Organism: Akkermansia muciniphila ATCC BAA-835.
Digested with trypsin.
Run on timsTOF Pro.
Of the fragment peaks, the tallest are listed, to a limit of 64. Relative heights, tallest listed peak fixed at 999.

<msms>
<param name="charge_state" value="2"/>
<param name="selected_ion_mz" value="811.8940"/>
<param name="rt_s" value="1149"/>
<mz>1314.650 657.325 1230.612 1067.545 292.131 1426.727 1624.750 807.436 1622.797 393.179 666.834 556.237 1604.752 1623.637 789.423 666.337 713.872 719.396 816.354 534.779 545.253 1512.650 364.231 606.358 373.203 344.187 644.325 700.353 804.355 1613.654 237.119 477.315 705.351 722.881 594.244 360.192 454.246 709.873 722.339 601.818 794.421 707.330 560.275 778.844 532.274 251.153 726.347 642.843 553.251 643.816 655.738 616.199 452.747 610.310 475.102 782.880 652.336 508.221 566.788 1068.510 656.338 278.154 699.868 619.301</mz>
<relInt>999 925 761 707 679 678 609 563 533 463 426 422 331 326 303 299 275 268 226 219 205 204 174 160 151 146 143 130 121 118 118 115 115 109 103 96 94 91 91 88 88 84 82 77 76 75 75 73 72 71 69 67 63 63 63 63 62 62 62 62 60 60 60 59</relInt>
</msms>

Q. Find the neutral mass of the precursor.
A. 1621.773 Da, i.e. (m/z − 1.00728) × 2.

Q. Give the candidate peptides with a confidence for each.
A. ILHLENSPYYTLC[Carbamidomethyl] 99%

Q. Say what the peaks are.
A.
ion	m/z
y2	292.131
b3	364.231
y3	393.179
b8(2+)	452.747
b4	477.315
y4	556.237
b5	606.358
b11-H2O(2+)	657.325
b11(2+)	666.337
b11(2+) isotope	666.834
b12-H2O(2+)	713.872
b12(2+)	722.881
b7-H2O	789.423
b7	807.436
y6	816.354
b9	1067.545
b10	1230.612
b12-H2O	1426.727

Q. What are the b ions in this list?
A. b3, b4, b5, b7, b8, b9, b10, b11 and b12.